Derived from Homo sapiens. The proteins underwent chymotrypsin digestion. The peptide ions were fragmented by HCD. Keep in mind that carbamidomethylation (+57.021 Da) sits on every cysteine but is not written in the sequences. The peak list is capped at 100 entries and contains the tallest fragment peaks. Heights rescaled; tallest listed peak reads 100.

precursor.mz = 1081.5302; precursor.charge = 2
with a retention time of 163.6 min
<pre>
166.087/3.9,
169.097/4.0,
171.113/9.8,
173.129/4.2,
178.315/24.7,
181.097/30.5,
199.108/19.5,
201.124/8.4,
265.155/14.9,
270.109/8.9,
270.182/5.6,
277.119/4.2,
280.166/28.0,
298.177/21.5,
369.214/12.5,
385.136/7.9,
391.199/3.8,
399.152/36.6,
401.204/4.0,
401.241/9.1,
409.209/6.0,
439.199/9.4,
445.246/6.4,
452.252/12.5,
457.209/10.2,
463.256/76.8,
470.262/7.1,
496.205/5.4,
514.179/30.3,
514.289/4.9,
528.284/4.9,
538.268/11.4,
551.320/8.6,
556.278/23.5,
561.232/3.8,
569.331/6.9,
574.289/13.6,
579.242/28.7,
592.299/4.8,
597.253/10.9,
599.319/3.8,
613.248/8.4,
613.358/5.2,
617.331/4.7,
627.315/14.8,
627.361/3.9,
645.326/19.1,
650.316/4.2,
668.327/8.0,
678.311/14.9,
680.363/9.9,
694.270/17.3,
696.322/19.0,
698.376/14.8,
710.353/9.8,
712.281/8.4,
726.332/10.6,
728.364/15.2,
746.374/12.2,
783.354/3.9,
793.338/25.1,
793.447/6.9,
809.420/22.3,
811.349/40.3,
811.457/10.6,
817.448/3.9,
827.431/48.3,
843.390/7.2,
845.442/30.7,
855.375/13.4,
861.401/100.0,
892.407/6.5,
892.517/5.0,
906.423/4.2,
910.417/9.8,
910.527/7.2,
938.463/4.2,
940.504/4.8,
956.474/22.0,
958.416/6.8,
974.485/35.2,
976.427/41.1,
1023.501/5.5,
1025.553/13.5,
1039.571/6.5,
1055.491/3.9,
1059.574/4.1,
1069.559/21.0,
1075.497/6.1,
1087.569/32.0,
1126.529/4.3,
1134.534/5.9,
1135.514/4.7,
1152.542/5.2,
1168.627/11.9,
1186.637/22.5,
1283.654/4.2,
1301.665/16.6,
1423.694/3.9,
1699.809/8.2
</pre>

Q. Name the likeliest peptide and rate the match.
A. EFPTVATVEIVDPGDEPTVF, confident

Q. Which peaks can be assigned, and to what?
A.
  861.401 y8
  463.256 y4
  827.431 b8-H2O
  976.427 y9
  399.152 int. PGDE
  974.485 b9
  1087.569 b10
  845.442 b8
  181.097 int. PT-H2O
  280.166 int. PTV-H2O
  556.278 b5-H2O
  1186.637 b11
  956.474 b9-H2O
  298.177 int. PTV
  1069.559 b10-H2O
  199.108 int. PT
  645.326 b6
  1301.665 b12
  728.364 b7-H2O
  265.155 y2
  627.315 b6-H2O
  574.289 b5
  369.214 int. PTVA
  746.374 b7
  1168.627 b11-H2O
  597.253 int. PGDEPT
  457.209 b4-H2O
  171.113 int. VA
  270.109 int. DPG
  201.124 int. TV
  1699.809 b16
  385.136 int. DPGD
  843.390 y8-H2O
  470.262 int. PTVAT
  569.331 int. PTVATV
  958.416 y9-H2O
  445.246 y4-H2O
  1075.497 y10
  496.205 int. PGDEP
  592.299 y5
  617.331 a6
  1283.654 b12-H2O
  173.129 int. TV-CO
  277.119 b2
  1059.574 a10
  401.204 int. ATVE
  817.448 a8
  166.087 y1